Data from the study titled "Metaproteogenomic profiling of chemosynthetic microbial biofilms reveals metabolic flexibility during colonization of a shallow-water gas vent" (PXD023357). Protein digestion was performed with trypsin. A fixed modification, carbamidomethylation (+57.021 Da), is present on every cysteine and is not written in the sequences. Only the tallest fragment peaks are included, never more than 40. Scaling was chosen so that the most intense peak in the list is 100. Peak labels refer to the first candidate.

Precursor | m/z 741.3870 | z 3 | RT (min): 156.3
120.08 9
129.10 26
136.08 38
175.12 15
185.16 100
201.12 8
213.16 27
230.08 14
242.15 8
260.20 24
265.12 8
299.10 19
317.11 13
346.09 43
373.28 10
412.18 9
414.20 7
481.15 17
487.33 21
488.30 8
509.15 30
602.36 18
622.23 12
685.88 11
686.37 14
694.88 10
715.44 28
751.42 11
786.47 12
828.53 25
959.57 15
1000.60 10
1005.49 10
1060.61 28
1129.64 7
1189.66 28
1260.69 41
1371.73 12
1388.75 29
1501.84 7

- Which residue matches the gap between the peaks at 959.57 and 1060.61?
  The residue matching the gap of 101.04 is threonine (T), residue mass 101.05.

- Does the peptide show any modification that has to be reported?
  The answer is no.

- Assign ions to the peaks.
  imm(Y) 136.08; y1 175.12; a2 185.16; b2 213.16; IQ internal 242.15; DDD internal 346.09; y4 487.33; DDDY internal 509.15; y5 602.36; y12-H2O^2 685.88; y12-NH3^2 686.37; y12^2 694.88; y6 715.44; y13^2 751.42; y7 828.53; y8 959.57; y17^2 1005.49; y9 1060.61; y10 1189.66; y11 1260.69; y12-NH3 1371.73; y12 1388.75; y13 1501.84

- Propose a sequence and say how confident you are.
  LVDDDYIQAETMILDALKR [99%]

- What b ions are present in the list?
  b2.

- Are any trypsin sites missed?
  1, C-terminal to K18.